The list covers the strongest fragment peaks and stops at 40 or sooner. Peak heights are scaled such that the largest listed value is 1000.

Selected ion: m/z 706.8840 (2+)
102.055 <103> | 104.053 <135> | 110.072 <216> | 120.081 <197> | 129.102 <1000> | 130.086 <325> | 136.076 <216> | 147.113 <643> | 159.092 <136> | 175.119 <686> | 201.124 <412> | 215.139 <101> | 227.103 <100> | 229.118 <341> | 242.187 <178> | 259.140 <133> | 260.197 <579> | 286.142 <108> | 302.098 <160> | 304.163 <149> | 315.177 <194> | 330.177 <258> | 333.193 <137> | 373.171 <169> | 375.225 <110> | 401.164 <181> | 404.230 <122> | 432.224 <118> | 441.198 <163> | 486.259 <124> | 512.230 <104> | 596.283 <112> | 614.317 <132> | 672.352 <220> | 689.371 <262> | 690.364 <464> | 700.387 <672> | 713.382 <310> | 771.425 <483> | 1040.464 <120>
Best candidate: VEGDLKAPEVDIK
ID confidence: 99%
Mods: none
Calculated monoisotopic mass: 1411.7559 Da
Share of listed intensity explained: 58%
Backbone bonds with an ion: 8 of 12
Residues whose order the peaks leave open: V1-E2, L5-K6, P8-V10
Annotated peaks:
mz,ion
147.113,y1
260.197,y2
375.225,y3
700.387,y6
771.425,y7
229.118,b2
286.142,b3
401.164,b4
713.382,b7
129.102,y1-H2O
130.086,y1-NH3
242.187,y2-H2O
201.124,a2
373.171,a4
227.103,PE internal
302.098,EGD internal
441.198,PEVD internal
102.055,E immonium

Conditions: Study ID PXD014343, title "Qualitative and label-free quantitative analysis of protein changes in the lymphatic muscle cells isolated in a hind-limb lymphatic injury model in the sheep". Organism of origin: Ovis aries. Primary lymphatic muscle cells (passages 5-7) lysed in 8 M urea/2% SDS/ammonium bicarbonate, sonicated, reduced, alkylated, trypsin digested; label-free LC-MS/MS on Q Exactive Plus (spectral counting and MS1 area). Conditions of this sample: material: primary lymphatic muscle cells (cultured); medium: DMEM high glucose with 10% fetal bovine serum; pooling: cells pooled from three sheep by leg of origin. Protein cleavage by trypsin.